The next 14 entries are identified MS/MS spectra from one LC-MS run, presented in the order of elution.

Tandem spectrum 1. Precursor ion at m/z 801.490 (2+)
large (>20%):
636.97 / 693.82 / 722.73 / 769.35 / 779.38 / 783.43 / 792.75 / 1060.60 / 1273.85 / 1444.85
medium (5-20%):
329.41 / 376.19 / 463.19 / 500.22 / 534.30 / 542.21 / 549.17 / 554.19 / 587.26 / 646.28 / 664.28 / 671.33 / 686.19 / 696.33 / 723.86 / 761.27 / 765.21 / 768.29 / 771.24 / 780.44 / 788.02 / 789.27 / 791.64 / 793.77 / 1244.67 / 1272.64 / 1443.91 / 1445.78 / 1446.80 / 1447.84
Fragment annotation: 376.19 = y1 +K[+229.1629], 463.19 = y2 +S, 534.30 = y3 +A, 791.64 = y5 +SK[+42.0106], 1060.60 = y8 +PTA, 1273.85 = y10 +GR, 329.41 = b1 +[+229.1629]-V, 542.21 = b3 +GR, 792.75 = prec-H2O++
Top hit: [+229.1629]-VGRPTASK[+42.0106]ASK[+229.1629], firm, 99%

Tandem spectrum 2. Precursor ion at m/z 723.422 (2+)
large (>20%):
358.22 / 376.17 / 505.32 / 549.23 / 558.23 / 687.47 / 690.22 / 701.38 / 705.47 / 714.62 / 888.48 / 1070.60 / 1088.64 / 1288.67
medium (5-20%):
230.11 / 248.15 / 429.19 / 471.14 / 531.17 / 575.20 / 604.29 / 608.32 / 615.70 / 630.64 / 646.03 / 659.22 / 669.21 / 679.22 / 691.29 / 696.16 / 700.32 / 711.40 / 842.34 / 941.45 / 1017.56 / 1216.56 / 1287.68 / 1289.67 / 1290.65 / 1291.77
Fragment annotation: 376.17 = y1 +K[+229.1629], 505.32 = y2 +E, 604.29 = y3 +V, 888.48 = y5 +K[+42.0106]N, 1017.56 = y6 +E, 1088.64 = y7 +A, 358.22 = b1 +[+229.1629]-Q, 429.19 = b2 +A, 558.23 = b3 +E, 842.34 = b5 +K[+42.0106]N, 941.45 = b6 +V, 701.38 = y4-NH3, 711.40 = b4-NH3, 700.32 = y4-H2O or a4, 1070.60 = b7 or y7-H2O, 714.62 = prec-H2O++
Top hit: [+229.1629]-QAEK[+42.0106]NVEK[+229.1629], firm, 99%

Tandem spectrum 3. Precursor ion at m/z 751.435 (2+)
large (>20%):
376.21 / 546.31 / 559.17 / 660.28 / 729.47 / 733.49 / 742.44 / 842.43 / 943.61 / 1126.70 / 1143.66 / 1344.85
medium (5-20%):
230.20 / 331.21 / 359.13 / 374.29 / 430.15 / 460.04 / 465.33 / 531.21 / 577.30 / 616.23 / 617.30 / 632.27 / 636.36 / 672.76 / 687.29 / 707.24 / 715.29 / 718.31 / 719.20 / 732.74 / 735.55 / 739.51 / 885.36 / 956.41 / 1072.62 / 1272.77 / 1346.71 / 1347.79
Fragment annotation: 376.21 = y1 +K[+229.1629], 546.31 = y2 +K[+42.0106], 617.30 = y3 +A, 842.43 = y5 +PQ, 943.61 = y6 +T, 1072.62 = y7 +E, 1143.66 = y8 +A, 359.13 = b1 +[+229.1629]-E, 430.15 = b2 +A, 559.17 = b3 +E, 660.28 = b4 +T, 885.36 = b6 +PQ, 956.41 = b7 +A, 331.21 = a1, 531.21 = a3, 632.27 = a4, 742.44 = prec-H2O++
Top hit: [+229.1629]-EAETPQAK[+42.0106]K[+229.1629], firm, 99%

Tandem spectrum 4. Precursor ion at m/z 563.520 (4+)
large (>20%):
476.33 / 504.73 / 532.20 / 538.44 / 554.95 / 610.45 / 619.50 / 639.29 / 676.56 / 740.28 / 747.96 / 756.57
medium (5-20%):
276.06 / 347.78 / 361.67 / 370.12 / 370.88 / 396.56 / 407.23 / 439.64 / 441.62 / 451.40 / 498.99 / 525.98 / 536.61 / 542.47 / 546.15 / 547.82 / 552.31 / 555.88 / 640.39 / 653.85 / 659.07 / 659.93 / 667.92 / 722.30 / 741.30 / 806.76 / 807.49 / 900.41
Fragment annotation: 276.06 = y2 +TR, 554.95 = y8++, 619.50 = y9++ +E, 676.56 = y10++ +N, 451.40 = y10+++, 756.57 = y11++ +C[+57.0215], 504.73 = y11+++, 806.76 = y12++ +T, 538.44 = y12+++, 476.33 = b2 +[+229.1629]-FV, 639.29 = b3 +Y, 740.28 = b4 +T, 900.41 = b5 +C[+57.0215], 722.30 = b4-H2O, 610.45 = y9-H2O++ or b12-H2O+++, 640.39 = b3 isotope, 741.30 = b4 isotope
Top hit: [+229.1629]-FVYTC[+57.0215]NEC[+57.0215]K[+42.0106]HHVETR, firm, 99%

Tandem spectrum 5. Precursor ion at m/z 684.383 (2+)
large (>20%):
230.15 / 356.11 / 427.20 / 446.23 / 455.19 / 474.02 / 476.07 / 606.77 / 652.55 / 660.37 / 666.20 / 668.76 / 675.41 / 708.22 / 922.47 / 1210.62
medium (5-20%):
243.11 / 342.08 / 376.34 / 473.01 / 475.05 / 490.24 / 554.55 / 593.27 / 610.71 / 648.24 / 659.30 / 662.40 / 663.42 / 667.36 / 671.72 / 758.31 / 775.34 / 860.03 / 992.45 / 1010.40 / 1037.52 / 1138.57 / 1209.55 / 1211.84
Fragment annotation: 376.34 = y1 +K[+229.1629], 490.24 = y2 +N, 660.37 = y3 +K[+42.0106], 775.34 = y4 +D, 922.47 = y5 +F, 1037.52 = y6 +D, 446.23 = b2 +[+229.1629]-TD, 593.27 = b3 +F, 708.22 = b4 +D, 992.45 = b6 +K[+42.0106]N, 758.31 = y4-NH3, 675.41 = prec-H2O++
Top hit: [+229.1629]-TDFDK[+42.0106]NK[+229.1629], firm, 99%

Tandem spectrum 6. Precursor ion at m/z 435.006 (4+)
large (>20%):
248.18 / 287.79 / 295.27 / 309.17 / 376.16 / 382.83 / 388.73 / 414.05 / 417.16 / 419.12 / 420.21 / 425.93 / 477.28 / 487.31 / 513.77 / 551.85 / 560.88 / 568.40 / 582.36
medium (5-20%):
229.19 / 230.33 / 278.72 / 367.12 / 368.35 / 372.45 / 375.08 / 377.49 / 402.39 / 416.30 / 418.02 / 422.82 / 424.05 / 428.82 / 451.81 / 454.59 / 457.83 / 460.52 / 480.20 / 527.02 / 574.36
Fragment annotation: 376.16 = y1 +K[+229.1629], 477.28 = y2 +T, 574.36 = y3 +P, 287.79 = y3++, 487.31 = y6++ +VYH, 560.88 = y7++ +F, 367.12 = b1 +[+229.1629]-H, 480.20 = b2 +I, 309.17 = b3++ +H, 513.77 = b6++ +FVY, 582.36 = b7++ +H
Top hit: [+229.1629]-HIHFVYHPTK[+229.1629], firm, 99%

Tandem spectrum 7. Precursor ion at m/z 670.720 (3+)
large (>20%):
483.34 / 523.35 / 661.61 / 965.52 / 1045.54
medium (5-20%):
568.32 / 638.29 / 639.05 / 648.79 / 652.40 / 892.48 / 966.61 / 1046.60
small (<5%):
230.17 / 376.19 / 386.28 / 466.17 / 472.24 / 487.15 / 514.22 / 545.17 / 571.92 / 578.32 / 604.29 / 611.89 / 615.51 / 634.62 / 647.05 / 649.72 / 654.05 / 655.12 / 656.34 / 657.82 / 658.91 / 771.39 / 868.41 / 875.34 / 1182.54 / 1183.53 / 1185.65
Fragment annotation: 376.19 = y1 +K[+229.1629], 771.39 = y5, 386.28 = y5++, 868.41 = y6 +P, 965.52 = y7 +P, 483.34 = y7++, 568.32 = y8++ +K[+42.0106], 875.34 = b6, 1045.54 = b7 +K[+42.0106], 523.35 = b7++, 571.92 = b8++ +P, 514.22 = b7-H2O++, 966.61 = y7 isotope, 1046.60 = b7 isotope
Top hit: [+229.1629]-EPPPPQK[+42.0106]PPPPNSK[+229.1629], good, 90%

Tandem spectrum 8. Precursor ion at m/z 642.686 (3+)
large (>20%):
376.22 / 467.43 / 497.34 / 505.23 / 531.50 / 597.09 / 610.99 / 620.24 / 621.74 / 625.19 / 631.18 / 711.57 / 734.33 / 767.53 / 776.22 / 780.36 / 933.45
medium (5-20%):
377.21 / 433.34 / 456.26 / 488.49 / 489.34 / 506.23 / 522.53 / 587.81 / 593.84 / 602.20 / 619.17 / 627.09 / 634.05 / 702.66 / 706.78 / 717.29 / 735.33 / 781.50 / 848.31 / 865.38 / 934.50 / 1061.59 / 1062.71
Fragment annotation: 376.22 = y1 +K[+229.1629], 505.23 = y2 +E, 620.24 = y3 +D, 734.33 = y4 +N, 865.38 = y5 +M, 433.34 = y5++, 497.34 = y6++ +Q, 610.99 = y8++ +GK[+42.0106], 456.26 = b2 +[+229.1629]-LI, 933.45 = b6, 467.43 = b6++, 1061.59 = b7 +Q, 531.50 = b7++, 597.09 = b8++ +M, 711.57 = b10++ +ND, 717.29 = y4-NH3, 848.31 = y5-NH3, 587.81 = b8-H2O++, 377.21 = y1 isotope, 506.23 = y2 isotope, 735.33 = y4 isotope, 934.50 = b6 isotope, 1062.71 = b7 isotope
Top hit: [+229.1629]-LIYSGK[+42.0106]QMNDEK[+229.1629], firm, 99%

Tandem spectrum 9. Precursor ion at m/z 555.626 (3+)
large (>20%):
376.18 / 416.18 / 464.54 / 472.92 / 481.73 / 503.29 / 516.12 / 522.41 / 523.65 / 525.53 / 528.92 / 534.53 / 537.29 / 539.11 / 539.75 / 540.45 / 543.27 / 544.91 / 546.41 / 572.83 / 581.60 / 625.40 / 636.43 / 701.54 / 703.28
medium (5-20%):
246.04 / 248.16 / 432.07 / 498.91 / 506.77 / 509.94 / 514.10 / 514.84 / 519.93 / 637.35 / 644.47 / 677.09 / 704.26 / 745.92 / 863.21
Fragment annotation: 246.04 = y2 +AR, 416.18 = y3 +K[+42.0106], 503.29 = y4 +S, 703.28 = y6 +SL, 677.09 = b4, 863.21 = b5 +W, 481.73 = b6++ +V, 525.53 = b7++ +S, 581.60 = b8++ +L, 625.40 = b9++ +S, 745.92 = b11++ +K[+42.0106]A, 472.92 = b6-H2O++, 572.83 = b8-H2O++, 701.54 = b10-H2O++, 704.26 = y6 isotope
Top hit: [+229.1629]-SC[+57.0215]AEWVSLSK[+42.0106]AR, good, 90%

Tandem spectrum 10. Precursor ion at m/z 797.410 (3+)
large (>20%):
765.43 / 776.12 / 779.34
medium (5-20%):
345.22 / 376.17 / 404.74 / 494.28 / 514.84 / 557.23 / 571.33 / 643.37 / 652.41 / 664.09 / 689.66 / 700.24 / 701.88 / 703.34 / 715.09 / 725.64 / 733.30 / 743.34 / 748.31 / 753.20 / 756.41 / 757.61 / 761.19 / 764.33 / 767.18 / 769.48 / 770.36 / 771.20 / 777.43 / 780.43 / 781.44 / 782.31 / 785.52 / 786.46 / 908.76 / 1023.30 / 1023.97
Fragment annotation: 703.34 = y7, 494.28 = y9++ +HM[+15.9949], 404.74 = b5++, 514.84 = b7++ +YG, 571.33 = b8++ +L, 1023.30 = y18++ or b16++
Top hit: [+229.1629]-DVHNIYGLYVHM[+15.9949]ATADGLR, good, 90%

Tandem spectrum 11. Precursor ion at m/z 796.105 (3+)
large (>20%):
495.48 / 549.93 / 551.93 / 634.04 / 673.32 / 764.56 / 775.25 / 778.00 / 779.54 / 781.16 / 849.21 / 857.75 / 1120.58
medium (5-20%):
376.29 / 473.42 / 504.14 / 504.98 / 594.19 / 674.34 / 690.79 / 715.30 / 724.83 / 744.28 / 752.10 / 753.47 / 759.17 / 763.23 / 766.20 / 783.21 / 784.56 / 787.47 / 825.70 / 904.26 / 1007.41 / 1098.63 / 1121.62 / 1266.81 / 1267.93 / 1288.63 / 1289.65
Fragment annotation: 376.29 = y1 +K[+229.1629], 673.32 = y4 +PAE, 744.28 = y5 +A, 1098.63 = y8 +PSK[+42.0106], 549.93 = y8++, 1266.81 = y10 +PA, 634.04 = y10++, 1007.41 = b8, 1120.58 = b9 +L, 1288.63 = b11 +PA, 857.75 = b15++, 551.93 = b9-H2O++, 674.34 = y4 isotope, 1121.62 = b9 isotope, 1267.93 = y10 isotope, 1289.65 = b11 isotope
Top hit: [+229.1629]-AAGNSEFTLPAPSK[+42.0106]APAEK[+229.1629], good, 90%

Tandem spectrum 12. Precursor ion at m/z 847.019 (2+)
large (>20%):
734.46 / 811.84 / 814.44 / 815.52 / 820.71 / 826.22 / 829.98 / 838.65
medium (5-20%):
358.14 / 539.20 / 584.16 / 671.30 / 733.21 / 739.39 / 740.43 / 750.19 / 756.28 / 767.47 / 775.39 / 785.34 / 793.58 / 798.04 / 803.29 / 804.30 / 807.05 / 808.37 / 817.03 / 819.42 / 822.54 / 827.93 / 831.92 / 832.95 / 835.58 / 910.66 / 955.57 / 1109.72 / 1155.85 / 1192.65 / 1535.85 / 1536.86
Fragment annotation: 539.20 = y2 +YK[+229.1629], 739.39 = y4 +AE, 1109.72 = y7 +SLK[+42.0106], 358.14 = b1 +[+229.1629]-Q, 584.16 = b3 +LL, 671.30 = b4 +S, 767.47 = b5-NH3
Top hit: [+229.1629]-QLLSLK[+42.0106]AEYK[+229.1629], good, 90%

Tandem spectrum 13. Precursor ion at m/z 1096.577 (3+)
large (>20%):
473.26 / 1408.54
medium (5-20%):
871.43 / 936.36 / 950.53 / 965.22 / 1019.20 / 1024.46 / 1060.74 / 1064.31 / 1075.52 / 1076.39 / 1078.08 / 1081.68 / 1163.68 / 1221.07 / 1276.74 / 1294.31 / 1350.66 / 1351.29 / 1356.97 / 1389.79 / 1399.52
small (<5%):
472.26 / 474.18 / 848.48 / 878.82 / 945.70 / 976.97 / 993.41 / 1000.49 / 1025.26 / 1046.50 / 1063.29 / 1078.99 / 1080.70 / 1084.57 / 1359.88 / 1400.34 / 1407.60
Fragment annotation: 473.26 = y2 +PK[+229.1629], 848.48 = y5 +FLD, 1075.52 = y7 +GK[+42.0106], 1359.88 = y10 +LGN, 1063.29 = y17++, 472.26 = b2 +[+229.1629]-IE, 936.36 = b6, 1064.31 = b7 +Q, 1163.68 = b8 +V, 1276.74 = b9 +L, 1389.79 = b10 +I, 965.22 = b15++, 1294.31 = b21++, 1350.66 = b22++ +L, 1046.50 = b7-H2O, 1408.54 = b23++ or y23++, 474.18 = y2 isotope
Top hit: [+229.1629]-IEGYEDQVLITEHGDLGNGK[+42.0106]FLDPK[+229.1629], firm, 99%

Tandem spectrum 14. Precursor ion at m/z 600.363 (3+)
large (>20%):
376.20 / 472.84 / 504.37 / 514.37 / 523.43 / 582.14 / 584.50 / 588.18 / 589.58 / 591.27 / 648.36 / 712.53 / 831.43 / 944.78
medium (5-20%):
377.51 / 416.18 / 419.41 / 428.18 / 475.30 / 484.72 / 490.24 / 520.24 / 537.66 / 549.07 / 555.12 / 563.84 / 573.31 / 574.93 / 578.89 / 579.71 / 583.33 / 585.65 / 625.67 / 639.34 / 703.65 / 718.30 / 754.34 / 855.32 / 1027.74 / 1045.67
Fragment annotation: 376.20 = y1 +K[+229.1629], 504.37 = y2 +Q, 591.27 = y3 +S, 754.34 = y4 +Y, 855.32 = y5 +T, 428.18 = y5++, 484.72 = y6++ +I, 718.30 = b4, 831.43 = b5 +L, 416.18 = b5++, 472.84 = b6++ +I, 1045.67 = b7 +T, 523.43 = b7++, 648.36 = b9++ +YS, 712.53 = b10++ +Q, 573.31 = y3-H2O, 514.37 = b7-H2O++, 639.34 = b9-H2O++
Top hit: [+229.1629]-LVEFLITYSQK[+229.1629], firm, 99%

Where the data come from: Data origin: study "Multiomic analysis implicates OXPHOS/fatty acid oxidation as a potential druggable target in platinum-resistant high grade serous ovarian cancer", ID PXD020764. In terms of species, the sample is from Homo sapiens. Cell lysates digested, acetyl-lysine peptides enriched with an antibody, TMT-10plex labelled with a pooled bridge channel, analysed by LC-MS/MS on an Orbitrap Fusion. Sample details: material: cells; health: high grade serous ovarian cancer; extract: acetyl-lysine peptide enrichment (acetylome); multiplexed conditions: cell line pairs (platinum-sensitive and resistant), carboplatin 8 h, 24 h or vehicle, plus bridge channel. The sample was digested using trypsin. Mass spectrometer Orbitrap Fusion, fragmentation CID. Fragment masses are of low resolution, good to about 0.5 m/z.